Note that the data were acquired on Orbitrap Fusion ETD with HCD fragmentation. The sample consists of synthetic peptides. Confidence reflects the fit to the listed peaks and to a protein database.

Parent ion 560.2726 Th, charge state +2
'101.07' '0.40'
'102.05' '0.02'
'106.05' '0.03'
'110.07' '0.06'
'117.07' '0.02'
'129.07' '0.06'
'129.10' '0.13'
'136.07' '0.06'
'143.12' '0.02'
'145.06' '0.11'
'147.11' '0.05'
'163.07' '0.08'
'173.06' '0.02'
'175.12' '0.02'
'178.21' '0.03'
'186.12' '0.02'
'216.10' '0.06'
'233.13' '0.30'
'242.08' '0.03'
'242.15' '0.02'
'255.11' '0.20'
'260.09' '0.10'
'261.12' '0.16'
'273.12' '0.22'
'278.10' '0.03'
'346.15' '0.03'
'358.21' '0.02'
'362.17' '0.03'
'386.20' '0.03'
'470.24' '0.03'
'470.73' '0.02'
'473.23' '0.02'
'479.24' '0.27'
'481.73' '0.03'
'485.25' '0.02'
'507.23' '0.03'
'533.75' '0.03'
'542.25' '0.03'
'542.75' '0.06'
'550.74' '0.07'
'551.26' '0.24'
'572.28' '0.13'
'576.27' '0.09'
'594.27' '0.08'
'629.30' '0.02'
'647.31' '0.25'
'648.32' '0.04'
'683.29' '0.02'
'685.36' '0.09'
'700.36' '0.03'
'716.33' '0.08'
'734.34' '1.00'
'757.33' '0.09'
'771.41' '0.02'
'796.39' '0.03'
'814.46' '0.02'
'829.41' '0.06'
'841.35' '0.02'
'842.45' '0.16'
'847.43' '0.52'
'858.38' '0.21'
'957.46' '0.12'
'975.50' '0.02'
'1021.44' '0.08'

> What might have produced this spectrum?
GSQLSARAADGS
Probability: 0.99
Other contenders: none in contention

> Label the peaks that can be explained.
y1+ at 106.05, y2+ at 163.07, y3+ at 278.10, y6+ at 576.27, y7+ at 647.31, y8+ at 734.34, y9+ at 847.43, b2+ at 145.06, b3+ at 273.12, b4+ at 386.20, b5+ at 473.23, b8+ at 771.41, b9+ at 842.45, b10+ at 957.46, b10++ at 479.24, y3-H2O+ at 260.09, y7-H2O+ at 629.30, y8-H2O+ at 716.33, y9-H2O+ at 829.41, b3-H2O+ at 255.11, a2+ at 117.07, a4+ at 358.21, a9+ at 814.46, precursor-H2O++ at 551.26, internal DG at 173.06, internal SQ at 216.10, internal QL at 242.15, immonium Q at 101.07, y7+ iso1 at 648.32